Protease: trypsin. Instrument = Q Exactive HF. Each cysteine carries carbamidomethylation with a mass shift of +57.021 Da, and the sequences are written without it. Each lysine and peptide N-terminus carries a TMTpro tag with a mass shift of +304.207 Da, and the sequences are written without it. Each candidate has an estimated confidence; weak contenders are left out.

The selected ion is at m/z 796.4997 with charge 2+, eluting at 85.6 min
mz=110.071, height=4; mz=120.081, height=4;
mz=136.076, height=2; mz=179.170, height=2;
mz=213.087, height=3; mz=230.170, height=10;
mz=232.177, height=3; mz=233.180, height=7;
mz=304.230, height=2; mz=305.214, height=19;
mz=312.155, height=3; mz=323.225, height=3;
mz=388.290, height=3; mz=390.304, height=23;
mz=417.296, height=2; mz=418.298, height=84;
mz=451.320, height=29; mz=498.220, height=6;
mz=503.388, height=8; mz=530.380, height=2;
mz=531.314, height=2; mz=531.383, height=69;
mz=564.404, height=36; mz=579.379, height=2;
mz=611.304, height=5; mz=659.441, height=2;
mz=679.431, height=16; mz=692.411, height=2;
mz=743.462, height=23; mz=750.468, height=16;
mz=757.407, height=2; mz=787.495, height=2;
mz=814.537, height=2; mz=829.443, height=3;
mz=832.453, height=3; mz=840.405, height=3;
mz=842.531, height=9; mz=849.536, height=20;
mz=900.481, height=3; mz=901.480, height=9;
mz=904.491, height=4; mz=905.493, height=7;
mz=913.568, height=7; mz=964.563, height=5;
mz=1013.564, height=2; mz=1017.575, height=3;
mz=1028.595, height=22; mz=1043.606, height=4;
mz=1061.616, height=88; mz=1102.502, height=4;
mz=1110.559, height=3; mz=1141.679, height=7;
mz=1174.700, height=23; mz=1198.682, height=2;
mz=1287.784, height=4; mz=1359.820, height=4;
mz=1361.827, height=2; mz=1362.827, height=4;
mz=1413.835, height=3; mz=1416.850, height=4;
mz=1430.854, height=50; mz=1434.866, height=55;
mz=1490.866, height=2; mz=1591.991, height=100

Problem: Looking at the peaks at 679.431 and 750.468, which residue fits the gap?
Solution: The gap equals 71.037 and corresponds to alanine (A), which has a residue mass of 71.037.

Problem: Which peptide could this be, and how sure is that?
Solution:
- IIPDVADLK (prob. 99%)

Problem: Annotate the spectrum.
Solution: 1591.991 = precursor, 1061.616 = y7, 418.298 = b1, 531.383 = b2, 564.404 = y2, 451.320 = y1, 1174.700 = y8, 390.304 = a1, 743.462 = b4, 1028.595 = b7, 849.536 = y5, 305.214 = cleaved tag, 750.468 = y4, 679.431 = y3, 842.531 = b5, 503.388 = a2, 1141.679 = b8, 913.568 = b6, 498.220 = internal-PDVAD, 964.563 = y6, 611.304 = internal-PDVADL, 1043.606 = y7-H2O, 213.087 = internal-PD, 312.155 = internal-PDV, 787.495 = precursor-H2O^2, 531.314 = y7^2, 814.537 = a5

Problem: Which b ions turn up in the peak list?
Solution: b1, b2, b4, b5, b6, b7 and b8.

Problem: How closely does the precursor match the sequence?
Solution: The deviation from the calculated m/z of 796.4994 is +0.4 ppm.